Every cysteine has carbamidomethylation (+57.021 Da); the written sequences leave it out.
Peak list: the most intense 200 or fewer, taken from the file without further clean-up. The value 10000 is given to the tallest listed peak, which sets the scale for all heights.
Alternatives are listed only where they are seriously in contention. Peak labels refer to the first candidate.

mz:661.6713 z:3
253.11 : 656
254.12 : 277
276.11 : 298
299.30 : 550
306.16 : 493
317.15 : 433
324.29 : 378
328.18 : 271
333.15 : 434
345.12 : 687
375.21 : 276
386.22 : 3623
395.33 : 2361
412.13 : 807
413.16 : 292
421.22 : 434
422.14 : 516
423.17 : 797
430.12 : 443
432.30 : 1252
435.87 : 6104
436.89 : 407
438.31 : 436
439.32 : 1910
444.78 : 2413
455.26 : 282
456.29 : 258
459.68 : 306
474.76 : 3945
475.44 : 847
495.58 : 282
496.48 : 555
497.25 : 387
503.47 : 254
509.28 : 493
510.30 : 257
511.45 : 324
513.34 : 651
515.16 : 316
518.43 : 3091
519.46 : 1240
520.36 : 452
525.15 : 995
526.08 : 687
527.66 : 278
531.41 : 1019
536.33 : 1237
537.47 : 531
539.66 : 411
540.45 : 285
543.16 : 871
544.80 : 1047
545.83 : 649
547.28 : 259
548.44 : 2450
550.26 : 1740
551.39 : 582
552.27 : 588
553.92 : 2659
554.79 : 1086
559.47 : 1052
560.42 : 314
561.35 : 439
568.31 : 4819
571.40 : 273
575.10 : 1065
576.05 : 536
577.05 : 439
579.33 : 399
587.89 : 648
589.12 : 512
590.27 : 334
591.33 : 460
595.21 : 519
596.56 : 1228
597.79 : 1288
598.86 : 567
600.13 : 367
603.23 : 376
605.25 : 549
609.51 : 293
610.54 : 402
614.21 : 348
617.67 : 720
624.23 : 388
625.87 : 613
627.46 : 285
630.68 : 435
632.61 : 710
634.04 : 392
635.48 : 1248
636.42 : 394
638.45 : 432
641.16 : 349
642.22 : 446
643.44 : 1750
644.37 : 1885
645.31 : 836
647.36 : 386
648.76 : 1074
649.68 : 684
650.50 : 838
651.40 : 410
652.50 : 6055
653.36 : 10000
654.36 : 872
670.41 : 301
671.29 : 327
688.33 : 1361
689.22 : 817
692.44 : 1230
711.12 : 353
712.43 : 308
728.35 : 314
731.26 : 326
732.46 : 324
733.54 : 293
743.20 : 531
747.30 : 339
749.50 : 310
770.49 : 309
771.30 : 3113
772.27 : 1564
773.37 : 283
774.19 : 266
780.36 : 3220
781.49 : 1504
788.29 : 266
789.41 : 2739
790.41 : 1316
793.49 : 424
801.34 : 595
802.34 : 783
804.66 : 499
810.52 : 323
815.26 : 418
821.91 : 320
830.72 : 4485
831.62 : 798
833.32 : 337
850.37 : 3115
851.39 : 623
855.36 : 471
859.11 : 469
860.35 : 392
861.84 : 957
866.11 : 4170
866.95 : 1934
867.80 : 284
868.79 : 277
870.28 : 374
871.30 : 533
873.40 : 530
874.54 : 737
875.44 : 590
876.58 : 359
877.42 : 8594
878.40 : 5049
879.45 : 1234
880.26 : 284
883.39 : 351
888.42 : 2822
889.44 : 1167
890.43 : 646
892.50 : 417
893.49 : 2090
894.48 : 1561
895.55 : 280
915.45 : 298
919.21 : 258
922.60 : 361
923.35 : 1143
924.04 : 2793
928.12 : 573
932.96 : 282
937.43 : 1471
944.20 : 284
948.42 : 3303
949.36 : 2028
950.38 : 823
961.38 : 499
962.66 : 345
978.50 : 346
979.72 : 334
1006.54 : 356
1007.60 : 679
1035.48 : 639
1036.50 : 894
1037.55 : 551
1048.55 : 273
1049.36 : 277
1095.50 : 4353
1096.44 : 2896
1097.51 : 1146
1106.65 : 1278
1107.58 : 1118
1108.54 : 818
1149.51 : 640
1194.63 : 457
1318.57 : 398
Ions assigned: 550.26 = y5; 780.36 = y7; 877.42 = y8; 439.32 = y8++; 948.42 = y9; 474.76 = y9++; 1095.50 = y10; 548.44 = y10++; 1194.63 = y11; 597.79 = y11++; 830.72 = y16++; 866.11 = y17++; 923.35 = y18++; 253.11 = b2; 421.22 = b4; 575.10 = b6; 688.33 = b7; 789.41 = b8; 395.33 = b8++; 888.42 = b9; 444.78 = b9++; 1035.48 = b10; 518.43 = b10++; 1106.65 = b11; 553.92 = b11++; 1318.57 = b13; 771.30 = b8-H2O; 435.87 = b9-H2O++; 544.80 = b11-H2O++; 551.39 = y5 13C; 576.05 = b6 13C; 772.27 = b8-H2O 13C; 790.41 = b8 13C; 878.40 = y8 13C; 889.44 = b9 13C; 949.36 = y9 13C; 1096.44 = y10 13C; 1107.58 = b11 13C
Peptide matches:
- HDAPPGLTVFAPDDGAFKK, 99%
Mods: none | Theoretical neutral mass: 1981.9898 Da | Backbone bonds with an ion: 13 of 18 | Source protein: FAS1 domain-containing protein (KP509_02G093300, A0A8T2VCM0) | Taxon: Ceratopteris richardii | Residues the ladder does not order: P5-G6, G15-K19

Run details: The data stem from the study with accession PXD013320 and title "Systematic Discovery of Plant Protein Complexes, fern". The analysed material came from Ceratopteris richardii. The sample: run type: fraction series; material: frond extract; extract: native extract, size exclusion chromatography. Enzyme used for proteolysis: trypsin. Spectra from Orbitrap Fusion. Expect fragment mass errors of up to 0.5 m/z.